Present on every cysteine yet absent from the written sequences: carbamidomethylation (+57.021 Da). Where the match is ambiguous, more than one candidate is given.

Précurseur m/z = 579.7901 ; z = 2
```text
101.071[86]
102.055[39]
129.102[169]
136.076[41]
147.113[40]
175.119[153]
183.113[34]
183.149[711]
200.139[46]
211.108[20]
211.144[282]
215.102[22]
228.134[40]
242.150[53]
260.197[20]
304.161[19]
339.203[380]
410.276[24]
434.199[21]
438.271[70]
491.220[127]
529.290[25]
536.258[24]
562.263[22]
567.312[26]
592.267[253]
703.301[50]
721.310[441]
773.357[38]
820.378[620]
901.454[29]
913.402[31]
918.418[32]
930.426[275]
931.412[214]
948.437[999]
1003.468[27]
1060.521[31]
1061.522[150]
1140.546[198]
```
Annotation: 175.119 is y1 +R, 434.199 is y4 +SGD, 491.220 is y5 +G, 592.267 is y6 +T, 721.310 is y7 +E, 820.378 is y8 +V, 948.437 is y9 +Q, 1061.522 is y10 +I, 211.144 is b2 +PI, 339.203 is b3 +Q, 438.271 is b4 +V, 567.312 is b5 +E, 703.301 is y7-H2O, 930.426 is y9-H2O, 931.412 is y9-NH3, 183.149 is a2, 410.276 is a4, 200.139 is int QV-CO, 228.134 is int QV, 242.150 is int IQ, 101.071 is immonium Q, 102.055 is immonium E
Proposed peptide: PIQVETGSGDR (0.99)
Modified residues: none; Elemental formula: C47H79N15O19; Theoretical neutral mass: 1157.5677 Da; Error: -1.7 ppm; Explained intensity: 86%; Cleavages seen: 8 of 10; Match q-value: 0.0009; Stretches of unproven order: S8-D10

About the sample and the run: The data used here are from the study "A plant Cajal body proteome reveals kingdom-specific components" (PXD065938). The material is from Nicotiana benthamiana. Recorded for this sample: material: leaf nuclear fractions and isolated Cajal bodies; extract: fluorescence-activated sorted nuclei and particles, crosslink reversed; method: label-free, Orbitrap Exploris 480, top20 HCD; pooled peak list. The sample was digested using trypsin. Charge deconvolution was applied to those fragments whose charge was readable.